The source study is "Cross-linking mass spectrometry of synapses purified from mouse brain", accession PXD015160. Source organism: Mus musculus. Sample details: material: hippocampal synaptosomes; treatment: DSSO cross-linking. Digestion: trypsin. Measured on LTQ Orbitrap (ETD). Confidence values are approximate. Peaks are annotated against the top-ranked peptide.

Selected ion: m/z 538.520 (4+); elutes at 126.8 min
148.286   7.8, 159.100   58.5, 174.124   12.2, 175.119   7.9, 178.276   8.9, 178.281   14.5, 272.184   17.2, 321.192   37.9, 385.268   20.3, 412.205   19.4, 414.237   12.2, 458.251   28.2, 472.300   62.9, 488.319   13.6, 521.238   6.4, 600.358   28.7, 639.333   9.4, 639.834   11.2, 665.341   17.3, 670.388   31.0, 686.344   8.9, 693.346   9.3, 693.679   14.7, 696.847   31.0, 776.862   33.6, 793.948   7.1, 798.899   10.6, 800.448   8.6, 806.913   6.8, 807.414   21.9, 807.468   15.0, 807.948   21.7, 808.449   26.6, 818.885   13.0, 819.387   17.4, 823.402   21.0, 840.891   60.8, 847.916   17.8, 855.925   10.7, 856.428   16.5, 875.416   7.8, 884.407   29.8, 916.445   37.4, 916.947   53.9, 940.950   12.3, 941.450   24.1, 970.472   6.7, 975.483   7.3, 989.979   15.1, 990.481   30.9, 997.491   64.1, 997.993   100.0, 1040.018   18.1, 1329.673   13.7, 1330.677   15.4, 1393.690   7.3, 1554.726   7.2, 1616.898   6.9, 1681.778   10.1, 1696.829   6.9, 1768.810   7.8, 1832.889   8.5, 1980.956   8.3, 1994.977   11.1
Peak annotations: 175.119 [y1], 488.319 [y4], 1994.977 [y16], 159.100 [z1], 272.184 [z2], 385.268 [z3], 472.300 [z4], 600.358 [z5], 875.416 [z7], 1329.673 [z11], 665.341 [z11 2+], 847.916 [z14 2+], 916.445 [z15 2+], 989.979 [z16 2+], 693.346 [z17 3+], 174.124 [c2], 321.192 [c3], 458.251 [c4], 686.344 [c6], 823.402 [c7], 412.205 [c7 2+], 970.472 [c8], 639.333 [c11 2+], 696.847 [c12 2+], 776.862 [c13 2+], 840.891 [c14 2+], 884.407 [c15 2+], 940.950 [c16 2+], 997.491 [c17 2+], 1330.677 [z11+H], 1832.889 [z15+H], 639.834 [c11 2+ isotope], 693.679 [z17 3+ isotope], 916.947 [z15 2+ isotope], 941.450 [c16 2+ isotope], 990.481 [z16 2+ isotope], 997.993 [c17 2+ isotope]
Best candidate: GVFHMPHFIPPDC[Carbamidomethyl]QSLLR - 99%
Formula: C98H147N27O24S2; Monoisotopic mass: 2150.0554 Da; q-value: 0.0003; Neutral mass: 2150.051 Da